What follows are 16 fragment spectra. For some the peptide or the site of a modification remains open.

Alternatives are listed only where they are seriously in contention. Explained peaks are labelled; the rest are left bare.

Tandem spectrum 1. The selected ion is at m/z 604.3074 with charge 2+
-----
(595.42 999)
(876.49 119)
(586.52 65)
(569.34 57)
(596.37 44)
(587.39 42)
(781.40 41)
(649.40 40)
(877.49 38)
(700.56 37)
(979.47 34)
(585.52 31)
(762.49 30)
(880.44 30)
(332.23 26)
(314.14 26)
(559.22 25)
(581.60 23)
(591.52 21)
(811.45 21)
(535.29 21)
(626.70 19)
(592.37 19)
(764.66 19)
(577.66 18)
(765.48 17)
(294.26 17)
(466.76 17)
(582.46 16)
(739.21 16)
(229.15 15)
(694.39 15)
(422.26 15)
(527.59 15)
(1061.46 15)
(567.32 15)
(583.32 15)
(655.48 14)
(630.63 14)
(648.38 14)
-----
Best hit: none found
Measured neutral mass: 1206.600 Da

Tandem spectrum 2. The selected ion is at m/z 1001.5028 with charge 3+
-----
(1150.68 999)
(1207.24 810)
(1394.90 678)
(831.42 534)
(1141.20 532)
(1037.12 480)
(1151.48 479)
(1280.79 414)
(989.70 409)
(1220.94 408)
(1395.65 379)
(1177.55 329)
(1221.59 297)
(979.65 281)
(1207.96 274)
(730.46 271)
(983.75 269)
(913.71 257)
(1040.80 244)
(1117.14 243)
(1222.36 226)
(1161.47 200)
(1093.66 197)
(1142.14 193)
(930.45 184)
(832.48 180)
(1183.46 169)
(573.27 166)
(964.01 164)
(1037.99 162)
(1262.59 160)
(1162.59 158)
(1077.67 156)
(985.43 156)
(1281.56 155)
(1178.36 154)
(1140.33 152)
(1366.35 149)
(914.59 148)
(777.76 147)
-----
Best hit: no confident match
Measured neutral mass: 3001.487 Da

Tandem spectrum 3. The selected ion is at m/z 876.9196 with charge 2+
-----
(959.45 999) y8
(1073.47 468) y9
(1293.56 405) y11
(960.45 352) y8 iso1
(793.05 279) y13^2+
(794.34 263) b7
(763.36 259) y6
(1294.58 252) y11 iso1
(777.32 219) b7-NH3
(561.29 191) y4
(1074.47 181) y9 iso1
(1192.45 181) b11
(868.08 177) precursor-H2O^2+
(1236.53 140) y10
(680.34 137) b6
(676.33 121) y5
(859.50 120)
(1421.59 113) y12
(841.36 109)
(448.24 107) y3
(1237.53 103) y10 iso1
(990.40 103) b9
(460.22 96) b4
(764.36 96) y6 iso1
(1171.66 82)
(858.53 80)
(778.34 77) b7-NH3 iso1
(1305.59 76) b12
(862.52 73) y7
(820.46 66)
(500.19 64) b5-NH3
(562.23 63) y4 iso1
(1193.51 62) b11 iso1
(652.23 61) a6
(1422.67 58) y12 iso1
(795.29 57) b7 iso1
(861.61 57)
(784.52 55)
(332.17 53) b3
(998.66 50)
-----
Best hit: PAYQGYNPVSDIWSR, probability 90%
Modified residues: none | Theoretical neutral mass: 1751.8267 Da | Measured neutral mass: 1751.825 Da | Order not fixed by the main ion series: P1-A2, W13-R15

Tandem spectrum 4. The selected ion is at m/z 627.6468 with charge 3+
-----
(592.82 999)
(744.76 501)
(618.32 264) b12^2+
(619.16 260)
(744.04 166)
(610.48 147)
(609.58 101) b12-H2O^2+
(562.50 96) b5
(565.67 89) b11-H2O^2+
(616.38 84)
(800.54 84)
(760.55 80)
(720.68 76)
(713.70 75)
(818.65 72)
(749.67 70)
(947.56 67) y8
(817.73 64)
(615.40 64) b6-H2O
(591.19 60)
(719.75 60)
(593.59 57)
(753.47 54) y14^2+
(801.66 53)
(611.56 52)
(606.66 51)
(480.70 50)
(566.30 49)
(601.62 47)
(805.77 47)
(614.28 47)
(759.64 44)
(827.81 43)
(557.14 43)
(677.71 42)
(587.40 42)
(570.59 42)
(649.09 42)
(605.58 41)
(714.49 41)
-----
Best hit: YIVVSAEGDDVSRDDLK, probability 35%
Measured neutral mass: 1879.919 Da

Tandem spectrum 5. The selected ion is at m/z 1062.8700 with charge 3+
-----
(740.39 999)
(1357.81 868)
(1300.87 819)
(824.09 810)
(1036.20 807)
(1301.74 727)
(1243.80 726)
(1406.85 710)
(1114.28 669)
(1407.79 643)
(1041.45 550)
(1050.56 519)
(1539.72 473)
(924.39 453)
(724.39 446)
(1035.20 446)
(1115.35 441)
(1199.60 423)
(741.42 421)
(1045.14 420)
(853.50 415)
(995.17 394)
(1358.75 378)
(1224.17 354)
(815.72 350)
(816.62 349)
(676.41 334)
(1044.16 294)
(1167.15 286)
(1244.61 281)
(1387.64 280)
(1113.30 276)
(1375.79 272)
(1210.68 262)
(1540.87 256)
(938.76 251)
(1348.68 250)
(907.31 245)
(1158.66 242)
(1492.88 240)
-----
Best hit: unknown
Measured neutral mass: 3185.588 Da

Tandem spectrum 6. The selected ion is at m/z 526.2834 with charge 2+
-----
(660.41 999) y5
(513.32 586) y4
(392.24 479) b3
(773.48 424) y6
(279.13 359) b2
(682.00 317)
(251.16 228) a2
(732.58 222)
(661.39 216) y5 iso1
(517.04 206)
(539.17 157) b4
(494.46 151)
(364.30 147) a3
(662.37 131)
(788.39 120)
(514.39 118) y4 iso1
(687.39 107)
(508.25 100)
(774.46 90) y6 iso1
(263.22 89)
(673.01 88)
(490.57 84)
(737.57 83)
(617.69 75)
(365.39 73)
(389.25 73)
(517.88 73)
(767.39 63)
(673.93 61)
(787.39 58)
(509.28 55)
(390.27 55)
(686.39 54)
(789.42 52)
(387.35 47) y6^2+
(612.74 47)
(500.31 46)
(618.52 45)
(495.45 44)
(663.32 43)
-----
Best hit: DYIFPQLR, probability 55%
Measured neutral mass: 1050.552 Da

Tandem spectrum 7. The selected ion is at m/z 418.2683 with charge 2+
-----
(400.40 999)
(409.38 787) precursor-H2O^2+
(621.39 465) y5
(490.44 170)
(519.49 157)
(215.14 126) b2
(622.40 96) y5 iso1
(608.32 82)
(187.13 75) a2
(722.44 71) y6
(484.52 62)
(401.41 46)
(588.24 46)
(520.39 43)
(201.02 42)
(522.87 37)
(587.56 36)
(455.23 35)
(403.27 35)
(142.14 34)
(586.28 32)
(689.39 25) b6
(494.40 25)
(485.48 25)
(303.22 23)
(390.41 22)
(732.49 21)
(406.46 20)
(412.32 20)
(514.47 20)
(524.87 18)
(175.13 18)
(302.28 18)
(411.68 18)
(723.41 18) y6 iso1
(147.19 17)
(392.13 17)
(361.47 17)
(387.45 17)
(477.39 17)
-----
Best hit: LTTFILK, probability 55%
Measured neutral mass: 834.522 Da

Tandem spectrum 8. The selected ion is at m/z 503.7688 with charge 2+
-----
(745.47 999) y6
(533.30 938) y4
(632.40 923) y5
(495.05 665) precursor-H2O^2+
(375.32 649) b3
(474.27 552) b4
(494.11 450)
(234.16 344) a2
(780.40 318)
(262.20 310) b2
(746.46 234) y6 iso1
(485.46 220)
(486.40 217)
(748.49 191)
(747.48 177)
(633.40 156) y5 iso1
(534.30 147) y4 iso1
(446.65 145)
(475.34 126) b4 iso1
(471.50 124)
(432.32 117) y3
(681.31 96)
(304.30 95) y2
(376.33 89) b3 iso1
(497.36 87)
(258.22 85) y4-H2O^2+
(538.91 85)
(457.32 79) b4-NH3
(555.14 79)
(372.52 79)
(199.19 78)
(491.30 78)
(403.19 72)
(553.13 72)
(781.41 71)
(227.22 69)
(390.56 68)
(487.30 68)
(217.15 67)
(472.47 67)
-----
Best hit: NFLVTQER, probability 90%
Modified residues: none | Theoretical neutral mass: 1005.5243 Da | Measured neutral mass: 1005.523 Da | Order not fixed by the main ion series: N1-F2, E7-R8

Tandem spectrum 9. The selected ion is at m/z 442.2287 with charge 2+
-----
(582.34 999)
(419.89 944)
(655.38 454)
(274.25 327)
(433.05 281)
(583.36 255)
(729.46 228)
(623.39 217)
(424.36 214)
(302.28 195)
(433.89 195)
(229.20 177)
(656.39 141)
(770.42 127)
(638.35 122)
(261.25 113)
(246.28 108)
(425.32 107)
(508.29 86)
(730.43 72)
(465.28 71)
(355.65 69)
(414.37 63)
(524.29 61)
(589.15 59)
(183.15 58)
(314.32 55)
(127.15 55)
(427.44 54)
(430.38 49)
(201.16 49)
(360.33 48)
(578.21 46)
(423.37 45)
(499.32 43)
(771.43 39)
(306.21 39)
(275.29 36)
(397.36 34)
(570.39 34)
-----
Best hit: none found
Measured neutral mass: 882.443 Da

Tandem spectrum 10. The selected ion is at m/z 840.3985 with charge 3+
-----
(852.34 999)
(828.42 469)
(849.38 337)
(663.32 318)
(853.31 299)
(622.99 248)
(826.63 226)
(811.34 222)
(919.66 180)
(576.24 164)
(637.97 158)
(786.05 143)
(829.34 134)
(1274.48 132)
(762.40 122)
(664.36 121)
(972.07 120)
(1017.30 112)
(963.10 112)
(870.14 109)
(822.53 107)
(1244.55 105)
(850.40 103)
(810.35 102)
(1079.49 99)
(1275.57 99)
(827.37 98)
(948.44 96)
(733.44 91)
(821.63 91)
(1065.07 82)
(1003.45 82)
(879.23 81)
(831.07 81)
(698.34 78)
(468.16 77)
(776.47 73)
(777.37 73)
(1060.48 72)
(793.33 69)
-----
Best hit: not identified
Measured neutral mass: 2518.174 Da

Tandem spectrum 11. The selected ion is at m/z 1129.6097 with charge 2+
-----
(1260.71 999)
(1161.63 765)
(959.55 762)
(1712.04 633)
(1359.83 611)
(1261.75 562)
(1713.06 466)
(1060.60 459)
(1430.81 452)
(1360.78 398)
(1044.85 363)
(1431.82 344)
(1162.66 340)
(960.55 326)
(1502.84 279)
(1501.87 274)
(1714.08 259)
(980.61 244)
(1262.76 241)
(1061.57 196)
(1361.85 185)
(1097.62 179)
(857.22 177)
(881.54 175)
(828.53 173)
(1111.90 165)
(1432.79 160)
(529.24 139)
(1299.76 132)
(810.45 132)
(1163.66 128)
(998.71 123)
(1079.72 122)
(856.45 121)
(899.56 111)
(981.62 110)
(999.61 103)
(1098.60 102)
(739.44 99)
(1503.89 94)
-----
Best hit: not identified
Measured neutral mass: 2257.205 Da

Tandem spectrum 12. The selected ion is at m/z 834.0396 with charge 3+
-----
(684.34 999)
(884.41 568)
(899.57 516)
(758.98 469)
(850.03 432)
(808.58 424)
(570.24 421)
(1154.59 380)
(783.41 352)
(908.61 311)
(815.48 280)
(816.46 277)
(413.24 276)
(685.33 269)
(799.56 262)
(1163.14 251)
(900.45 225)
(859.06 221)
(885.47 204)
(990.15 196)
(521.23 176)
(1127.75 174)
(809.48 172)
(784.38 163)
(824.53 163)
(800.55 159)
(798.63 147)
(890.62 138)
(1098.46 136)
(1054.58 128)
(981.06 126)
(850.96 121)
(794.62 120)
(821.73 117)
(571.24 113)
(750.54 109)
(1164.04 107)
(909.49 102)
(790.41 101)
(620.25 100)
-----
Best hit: unknown
Measured neutral mass: 2499.097 Da

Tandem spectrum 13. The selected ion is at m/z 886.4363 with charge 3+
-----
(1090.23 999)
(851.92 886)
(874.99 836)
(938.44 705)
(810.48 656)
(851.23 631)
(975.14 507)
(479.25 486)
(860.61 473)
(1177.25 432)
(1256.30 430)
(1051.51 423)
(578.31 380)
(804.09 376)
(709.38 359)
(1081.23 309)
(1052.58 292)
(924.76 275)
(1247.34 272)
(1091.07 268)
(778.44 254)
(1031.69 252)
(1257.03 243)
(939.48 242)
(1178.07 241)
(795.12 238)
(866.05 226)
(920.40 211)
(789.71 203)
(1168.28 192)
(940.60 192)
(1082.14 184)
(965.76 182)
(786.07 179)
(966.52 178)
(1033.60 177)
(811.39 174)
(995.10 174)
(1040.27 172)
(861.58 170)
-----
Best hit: no confident match
Measured neutral mass: 2656.287 Da

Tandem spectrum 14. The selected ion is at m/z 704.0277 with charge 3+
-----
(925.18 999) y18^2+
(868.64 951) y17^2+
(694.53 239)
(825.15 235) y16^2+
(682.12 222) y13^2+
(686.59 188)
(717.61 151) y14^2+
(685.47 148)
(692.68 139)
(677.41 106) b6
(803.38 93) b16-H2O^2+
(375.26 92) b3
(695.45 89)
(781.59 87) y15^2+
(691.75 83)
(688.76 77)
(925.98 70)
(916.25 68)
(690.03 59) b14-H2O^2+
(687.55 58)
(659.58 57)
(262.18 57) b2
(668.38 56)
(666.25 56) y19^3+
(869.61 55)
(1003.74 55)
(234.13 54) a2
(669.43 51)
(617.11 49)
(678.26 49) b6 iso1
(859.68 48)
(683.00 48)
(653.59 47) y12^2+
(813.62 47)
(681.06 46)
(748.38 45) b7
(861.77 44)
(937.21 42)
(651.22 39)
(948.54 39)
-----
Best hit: NFLSSQAGEGGANYINALRK, probability 90%
Modified residues: none | Theoretical neutral mass: 2109.0603 Da | Measured neutral mass: 2109.061 Da | Order not fixed by the main ion series: E9-K20

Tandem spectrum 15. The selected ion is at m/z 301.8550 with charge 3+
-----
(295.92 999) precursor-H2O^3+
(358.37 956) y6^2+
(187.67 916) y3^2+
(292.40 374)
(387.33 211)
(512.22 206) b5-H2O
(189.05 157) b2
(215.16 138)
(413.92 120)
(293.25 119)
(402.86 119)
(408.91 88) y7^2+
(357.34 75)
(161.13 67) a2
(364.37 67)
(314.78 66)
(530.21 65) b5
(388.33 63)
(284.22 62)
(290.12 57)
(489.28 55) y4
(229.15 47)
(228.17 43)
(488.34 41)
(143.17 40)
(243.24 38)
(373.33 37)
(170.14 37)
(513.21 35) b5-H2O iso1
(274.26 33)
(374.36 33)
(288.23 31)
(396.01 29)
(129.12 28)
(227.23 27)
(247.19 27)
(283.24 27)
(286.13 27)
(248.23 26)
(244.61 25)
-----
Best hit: STILDVKK, probability 65%
Measured neutral mass: 902.543 Da

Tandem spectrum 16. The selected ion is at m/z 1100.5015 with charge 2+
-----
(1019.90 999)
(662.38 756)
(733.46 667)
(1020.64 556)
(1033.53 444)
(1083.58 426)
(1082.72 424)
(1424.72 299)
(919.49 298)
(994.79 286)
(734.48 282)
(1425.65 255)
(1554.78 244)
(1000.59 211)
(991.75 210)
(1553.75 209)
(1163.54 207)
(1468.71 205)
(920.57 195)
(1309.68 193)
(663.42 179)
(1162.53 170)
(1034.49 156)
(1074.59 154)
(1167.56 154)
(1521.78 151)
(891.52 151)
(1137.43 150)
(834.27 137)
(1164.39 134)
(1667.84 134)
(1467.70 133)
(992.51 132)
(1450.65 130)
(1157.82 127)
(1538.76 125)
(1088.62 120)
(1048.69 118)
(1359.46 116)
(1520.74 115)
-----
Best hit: no peptide assigned
Measured neutral mass: 2198.988 Da

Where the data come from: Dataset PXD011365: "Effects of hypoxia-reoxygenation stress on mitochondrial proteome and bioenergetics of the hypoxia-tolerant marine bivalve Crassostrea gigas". Source species: Magallana gigas. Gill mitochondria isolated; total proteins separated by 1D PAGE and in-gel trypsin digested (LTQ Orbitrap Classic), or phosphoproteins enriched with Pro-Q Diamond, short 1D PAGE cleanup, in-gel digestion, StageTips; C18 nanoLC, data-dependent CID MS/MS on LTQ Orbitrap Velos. Conditions of this sample: material: gill mitochondria; extract: phosphoprotein-enriched mitochondrial proteins. Proteins were cut into peptides with trypsin. Fragments were measured at unit resolution, so match them within 0.5 m/z.